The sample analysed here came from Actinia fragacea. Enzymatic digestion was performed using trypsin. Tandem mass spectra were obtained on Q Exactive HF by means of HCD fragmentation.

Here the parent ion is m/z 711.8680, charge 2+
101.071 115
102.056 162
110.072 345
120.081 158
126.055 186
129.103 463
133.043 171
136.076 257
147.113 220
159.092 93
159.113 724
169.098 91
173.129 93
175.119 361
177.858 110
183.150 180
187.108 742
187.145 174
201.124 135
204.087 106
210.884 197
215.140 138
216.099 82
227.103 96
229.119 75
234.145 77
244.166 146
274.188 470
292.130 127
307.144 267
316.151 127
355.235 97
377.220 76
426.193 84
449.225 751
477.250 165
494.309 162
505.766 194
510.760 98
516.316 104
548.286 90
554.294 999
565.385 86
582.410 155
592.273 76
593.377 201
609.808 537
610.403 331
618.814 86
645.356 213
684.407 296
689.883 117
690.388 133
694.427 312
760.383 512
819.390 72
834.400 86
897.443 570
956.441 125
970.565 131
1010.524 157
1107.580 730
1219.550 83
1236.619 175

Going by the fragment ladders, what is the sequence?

Given a precursor m/z of 711.8680 and a charge of 2+, the neutral mass equals 1421.721 Da.

Reading the y ions from the C-terminus, with water plus a proton (19.018) as the start:
y1 175.119: +156.101 = R
y2 274.188: +99.069 = V
y4 516.316: +242.128 = a gap, perhaps E + L/I, or K + N
y5 645.356: +129.040 = E
y6 760.383: +115.027 = D
y7 897.443: +137.060 = H
y8 1010.524: +113.081 = L/I
y9 1107.580: +97.056 = P
y10 1236.619: +129.039 = E
How far from the last y ion to MH+? 186.11 = a gap, perhaps S + V

Starting from a proton (1.007), the b series reads from the N-terminus:
b2 187.108: +186.101 = a gap, perhaps S + V
b3 316.151: +129.043 = E

Sequence with mass gaps: [186.101 Da]EPLHDE[242.128 Da]VR. L = Leu or Ile.

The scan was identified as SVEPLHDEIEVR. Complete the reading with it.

The gap of 186.101 is SV, calculated 186.100.
The gap of 242.128 is IE, calculated 242.127.
The whole peptide comes to 1421.715 Da, against 1421.721 measured.

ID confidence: high, 99%
Labelled peaks:
Imm-E: 102.056
Imm-H: 110.072
a_2: 159.113
b_2-H2O: 169.098
y_1: 175.119
b_2: 187.108
internal-VE-CO: 201.124
internal-EP: 227.103
internal-VE: 229.119
y_2: 274.188
b_3: 316.151
y_7²⁺: 449.225
internal-EPLH: 477.250
y_8²⁺: 505.766
b_9²⁺: 510.760
y_4: 516.316
y_9²⁺: 554.294
internal-PLHDE: 592.273
y_10-H2O²⁺: 609.808
y_10²⁺: 618.814
y_5: 645.356
y_6: 760.383
y_7: 897.443
y_8: 1010.524
y_9: 1107.580
y_10: 1236.619